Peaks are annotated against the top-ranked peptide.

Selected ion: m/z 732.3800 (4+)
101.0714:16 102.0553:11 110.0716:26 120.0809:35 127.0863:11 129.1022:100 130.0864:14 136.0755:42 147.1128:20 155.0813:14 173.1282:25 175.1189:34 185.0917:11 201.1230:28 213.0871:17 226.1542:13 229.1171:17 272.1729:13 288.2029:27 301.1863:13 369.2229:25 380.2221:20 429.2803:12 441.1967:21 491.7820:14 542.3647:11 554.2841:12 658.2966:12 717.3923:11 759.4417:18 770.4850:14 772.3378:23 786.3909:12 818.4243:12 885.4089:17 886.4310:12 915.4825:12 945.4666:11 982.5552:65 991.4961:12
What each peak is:
ion	m/z
y1	147.1128
y3	301.1863
y4	429.2803
y5	542.3647
y7	770.4850
y9	982.5552
y9++	491.7820
b9	945.4666
y1-H2O	129.1022
y1-NH3	130.0864
y2-H2O	226.1542
internal-PDLD	441.1967
internal-PDLDI	554.2841
Q immonium	101.0714
E immonium	102.0553
Sequence: VKGDMDVSLPKVEGDM[Oxidation]QVPDLDIKGPK (85%); alternatively another sequence or form (15%)
Molecular formula: C126H212N32O43S2
Monoisotopic mass: 2925.4827 Da
Precursor mass error: +2.8 ppm
Intensity explained: 42%
Bond coverage: 7 of 26
Protein's organism: Homo sapiens
Measured neutral mass: 2925.491 Da
Residues whose order the peaks leave open: V1-L9, P10-V18, P19-D20, L21-D22, G25-P26

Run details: Sample: Homo sapiens. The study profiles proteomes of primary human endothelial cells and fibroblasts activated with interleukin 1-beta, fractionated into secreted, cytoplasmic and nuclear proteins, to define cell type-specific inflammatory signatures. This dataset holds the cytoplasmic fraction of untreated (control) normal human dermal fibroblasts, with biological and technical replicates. Cells fractionated into secreted, cytoplasmic and nuclear fractions; proteins digested for bottom-up data-dependent LC-MS/MS on a Q Exactive Orbitrap; MaxQuant label-free quantification. Experimental condition: material: primary fibroblasts; treatment: untreated control; extract: cytoplasmic fraction; method: LC-MS/MS data-dependent, Q Exactive, label-free. For digestion, trypsin was used. Method used for fragmentation: HCD.